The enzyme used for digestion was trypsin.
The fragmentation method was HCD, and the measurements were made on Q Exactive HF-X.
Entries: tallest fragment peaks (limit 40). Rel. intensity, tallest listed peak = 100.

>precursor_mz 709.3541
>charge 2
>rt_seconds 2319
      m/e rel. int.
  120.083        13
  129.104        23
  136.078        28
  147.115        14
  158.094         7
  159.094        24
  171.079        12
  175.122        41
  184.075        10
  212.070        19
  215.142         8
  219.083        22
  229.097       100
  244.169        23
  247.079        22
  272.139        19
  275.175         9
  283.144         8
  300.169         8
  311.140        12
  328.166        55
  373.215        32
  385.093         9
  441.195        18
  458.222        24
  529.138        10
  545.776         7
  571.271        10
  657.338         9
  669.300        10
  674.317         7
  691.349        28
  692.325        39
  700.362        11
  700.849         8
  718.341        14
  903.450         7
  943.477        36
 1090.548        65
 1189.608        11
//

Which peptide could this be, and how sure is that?
NNVFGTQFHPEK
Est. probability: 0.99
Also possible: none close

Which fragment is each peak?
120.08 imm(F) | 129.10 y1-H2O | 147.12 y1 | 212.07 b2-NH3 | 229.10 b2 | 300.17 a3 | 311.14 b3-NH3 | 328.17 b3 | 373.22 y3 | 545.78 y9 2+ | 657.34 y5 | 700.85 precursor-NH3 2+ | 943.48 y8 | 1090.55 y9 | 1189.61 y10

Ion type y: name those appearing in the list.
y1, y3, y5, y8, y9 and y10.